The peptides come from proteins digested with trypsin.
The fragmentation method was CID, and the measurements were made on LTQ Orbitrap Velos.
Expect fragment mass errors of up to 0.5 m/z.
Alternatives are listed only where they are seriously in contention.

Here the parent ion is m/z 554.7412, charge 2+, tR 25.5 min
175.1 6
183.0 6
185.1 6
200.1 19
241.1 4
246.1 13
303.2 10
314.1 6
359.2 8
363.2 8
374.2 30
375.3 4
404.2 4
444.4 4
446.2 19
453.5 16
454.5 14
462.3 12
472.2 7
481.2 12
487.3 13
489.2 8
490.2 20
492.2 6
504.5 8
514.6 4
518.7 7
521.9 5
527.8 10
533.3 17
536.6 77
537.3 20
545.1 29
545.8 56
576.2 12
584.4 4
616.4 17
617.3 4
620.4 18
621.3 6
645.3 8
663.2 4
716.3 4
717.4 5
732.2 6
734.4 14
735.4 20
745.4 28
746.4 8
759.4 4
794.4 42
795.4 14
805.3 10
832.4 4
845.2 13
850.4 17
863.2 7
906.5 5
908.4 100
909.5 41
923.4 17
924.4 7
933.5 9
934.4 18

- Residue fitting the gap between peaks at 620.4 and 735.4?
  Subtraction gives 115.0, which matches the residue mass of aspartate (D) (115.0).

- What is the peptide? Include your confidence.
  (ac)-SEDDSSSLAR
Conf.: 0.99

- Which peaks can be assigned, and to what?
  175.1 -> y1, 246.1 -> y2, 359.2 -> y3, 446.2 -> y4, 533.3 -> y5, 620.4 -> y6, 735.4 -> y7, 850.4 -> y8, 490.2 -> y9 2+, 374.2 -> b3, 489.2 -> b4, 576.2 -> b5, 663.2 -> b6, 863.2 -> b8, 934.4 -> b9, 717.4 -> y7-H2O, 832.4 -> y8-H2O, 241.1 -> b2-H2O, 645.3 -> b6-H2O, 732.2 -> b7-H2O, 845.2 -> b8-H2O, 906.5 -> a9, 545.8 -> p-H2O 2+, 375.3 -> b3 M+1, 621.3 -> y6 M+1

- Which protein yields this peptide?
  Uncharacterized protein (FQA18_06415, A0A558GCD7), residues 2 to 11.

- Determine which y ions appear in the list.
  y1, y2, y3, y4, y5, y6, y7, y8 and y9.

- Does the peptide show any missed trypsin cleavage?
  There are none.